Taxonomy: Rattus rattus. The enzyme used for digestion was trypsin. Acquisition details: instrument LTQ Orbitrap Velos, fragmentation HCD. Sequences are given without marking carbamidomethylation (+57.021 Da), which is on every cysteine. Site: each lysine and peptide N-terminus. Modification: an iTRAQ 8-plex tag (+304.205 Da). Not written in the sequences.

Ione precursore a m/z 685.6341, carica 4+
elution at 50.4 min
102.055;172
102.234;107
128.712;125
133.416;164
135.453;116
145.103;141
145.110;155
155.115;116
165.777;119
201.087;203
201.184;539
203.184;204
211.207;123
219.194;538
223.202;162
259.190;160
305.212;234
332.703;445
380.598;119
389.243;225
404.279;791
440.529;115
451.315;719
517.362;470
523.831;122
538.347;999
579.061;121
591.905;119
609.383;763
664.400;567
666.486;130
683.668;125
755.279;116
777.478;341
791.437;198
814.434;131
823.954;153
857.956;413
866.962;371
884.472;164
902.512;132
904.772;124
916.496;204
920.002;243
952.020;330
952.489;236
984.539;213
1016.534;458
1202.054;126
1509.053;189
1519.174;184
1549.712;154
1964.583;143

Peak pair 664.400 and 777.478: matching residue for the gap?
Delta = 113.078; match: leucine or isoleucine (L/I) (residue mass 113.084).

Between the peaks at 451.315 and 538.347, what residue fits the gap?
Gap of 87.032 observed, consistent with residue mass 87.032 for serine (S).

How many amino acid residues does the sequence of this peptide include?
Its length is 20 residues.

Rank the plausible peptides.
VIM(+15.99)IVTDGRPQDSVAEVASK
Match confidence: almost certain

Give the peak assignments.
y(1): 451.32
y(2): 538.35
y(3): 609.38
b(1): 404.28
b(2): 517.36
b(3): 664.40
b(4): 777.48
b(13)(2+): 866.96
b(14)(2+): 916.50
b(15)(2+): 952.02
b(16)(2+): 1016.53
b(12)-H2O(2+): 814.43
b(13)-H2O(2+): 857.96
int(AE): 201.09
imm E: 102.06
cleaved tag: 305.21

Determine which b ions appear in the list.
b1, b2, b3, b4, b13, b14, b15 and b16.

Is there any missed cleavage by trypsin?
The peptide contains none.

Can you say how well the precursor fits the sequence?
Calc. m/z 685.6347, error -0.9 ppm.

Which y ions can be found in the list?
y1, y2 and y3.